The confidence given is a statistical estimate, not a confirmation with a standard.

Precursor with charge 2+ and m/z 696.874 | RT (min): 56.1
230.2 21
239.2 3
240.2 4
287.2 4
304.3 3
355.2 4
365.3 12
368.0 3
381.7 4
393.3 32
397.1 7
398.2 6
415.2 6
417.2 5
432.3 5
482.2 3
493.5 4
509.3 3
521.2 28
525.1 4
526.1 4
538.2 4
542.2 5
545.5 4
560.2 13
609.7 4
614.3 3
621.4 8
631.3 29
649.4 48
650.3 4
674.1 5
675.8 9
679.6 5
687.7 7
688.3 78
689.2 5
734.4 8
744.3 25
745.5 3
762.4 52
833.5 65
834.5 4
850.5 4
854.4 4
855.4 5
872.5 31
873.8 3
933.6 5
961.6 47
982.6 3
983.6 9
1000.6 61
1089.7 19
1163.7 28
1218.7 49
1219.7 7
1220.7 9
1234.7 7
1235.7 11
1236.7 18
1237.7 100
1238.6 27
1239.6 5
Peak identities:
m/z 287.2: y2-NH3
m/z 304.3: y2
m/z 365.3: a1
m/z 393.3: b1
m/z 415.2: y3-NH3
m/z 432.3: y3
m/z 493.5: a2
m/z 521.2: b2
m/z 542.2: y4-H2O
m/z 560.2: y4
m/z 614.3: y5-NH3
m/z 621.4: a3
m/z 631.3: y5 or b3-H2O
m/z 649.4: b3
m/z 650.3: b3 isotope
m/z 688.3: precursor-H2O 2+
m/z 734.4: a4
m/z 744.3: y6
m/z 762.4: b4
m/z 833.5: b5
m/z 834.5: b5 isotope
m/z 854.4: y7-H2O
m/z 855.4: y7-NH3
m/z 872.5: y7
m/z 933.6: a6
m/z 961.6: b6
m/z 982.6: y8-H2O
m/z 983.6: y8-NH3
m/z 1000.6: y8
m/z 1089.7: b7
m/z 1218.7: b8
m/z 1219.7: b8 isotope
Candidate: (+229.16)-YQQLAQQER
Estimated confidence: very high
Competing matches: none
Formula: C57[13C]4H98N17[15N]O19 | Calculated monoisotopic mass: 1391.7360 Da | Share of listed intensity explained: 67% | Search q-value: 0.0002 | From protein: T-complex protein 1 subunit epsilon (PAPYR_797, A0ABQ8UUH6) | Observed mass: 1391.733 Da | Residues the ladder does not order: none

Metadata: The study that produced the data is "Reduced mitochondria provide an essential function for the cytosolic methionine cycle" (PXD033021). Sample organism: Paratrimastix pyriformis. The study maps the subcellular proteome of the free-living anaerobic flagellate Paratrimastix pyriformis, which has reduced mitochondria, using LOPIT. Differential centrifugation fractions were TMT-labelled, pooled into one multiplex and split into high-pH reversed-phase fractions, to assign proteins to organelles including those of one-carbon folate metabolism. Digestion: trypsin. The fragmentation method was CID, and the measurements were made on Orbitrap Fusion. Fragments were measured at unit resolution, so match them within 0.5 m/z.